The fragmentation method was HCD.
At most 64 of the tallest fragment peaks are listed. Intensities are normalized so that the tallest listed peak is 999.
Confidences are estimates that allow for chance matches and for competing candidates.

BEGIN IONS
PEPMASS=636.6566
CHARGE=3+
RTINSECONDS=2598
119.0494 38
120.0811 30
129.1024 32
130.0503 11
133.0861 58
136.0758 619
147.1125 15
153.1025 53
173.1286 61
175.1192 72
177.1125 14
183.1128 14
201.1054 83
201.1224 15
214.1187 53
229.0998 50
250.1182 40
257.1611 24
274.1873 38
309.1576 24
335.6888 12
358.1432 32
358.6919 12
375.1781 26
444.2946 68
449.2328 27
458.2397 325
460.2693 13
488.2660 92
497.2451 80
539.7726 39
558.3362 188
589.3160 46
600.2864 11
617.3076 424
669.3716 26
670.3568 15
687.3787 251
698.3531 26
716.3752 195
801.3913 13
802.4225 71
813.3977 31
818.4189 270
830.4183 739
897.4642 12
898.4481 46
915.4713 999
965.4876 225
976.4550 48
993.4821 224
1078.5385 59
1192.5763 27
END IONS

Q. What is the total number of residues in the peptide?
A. Residues: 16.

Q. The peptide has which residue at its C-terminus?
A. Arginine [R].

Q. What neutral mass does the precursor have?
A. 1906.948 Da, which is the difference m/z − 1.00728 multiplied by 3.

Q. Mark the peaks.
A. 915.4713 (y8), 830.4183 (b7), 136.0758 (imm. Y), 617.3076 (b5), 458.2397 (y8++), 818.4189 (y7), 687.3787 (y6), 965.4876 (a8), 993.4821 (b8), 716.3752 (b6), 558.3362 (y5), 488.2660 (b4), 201.1054 (PM-CO internal), 497.2451 (b8++), 175.1192 (y1), 802.4225 (a7), 444.2946 (y4), 1078.5385 (y9), 214.1187 (VN internal), 229.0998 (PM internal), 976.4550 (b8-NH3), 589.3160 (a5), 898.4481 (y8-NH3), 539.7726 (y9++), 274.1873 (y2), 358.1432 (PME internal), 813.3977 (b7-NH3), 449.2328 (y8-H2O++), 1192.5763 (y10), 669.3716 (y6-H2O), 375.1781 (b3), 257.1611 (y2-NH3), 309.1576 (b5++), 670.3568 (y6-NH3), 801.3913 (y7-NH3), 460.2693 (a4), 897.4642 (y8-H2O), 358.6919 (b6++), 600.2864 (b5-NH3)

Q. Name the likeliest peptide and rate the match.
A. RSMLEVNYPMENGIVR (99%)